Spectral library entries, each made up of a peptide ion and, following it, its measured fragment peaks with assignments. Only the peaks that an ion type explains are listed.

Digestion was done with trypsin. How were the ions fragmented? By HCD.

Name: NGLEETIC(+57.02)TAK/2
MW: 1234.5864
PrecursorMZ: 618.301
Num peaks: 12
86.0970 100 immonium L/I
102.0554 32 immonium E
129.1022 14 y1-H2O
130.0861 8 y1-NH3
147.1132 11 y1
172.0715 5 b2
218.1501 13 y2
319.1961 12 y3
592.3131 10 y5
693.3622 14 y6
822.3996 13 y7
951.4362 6 y8
How sure: near certain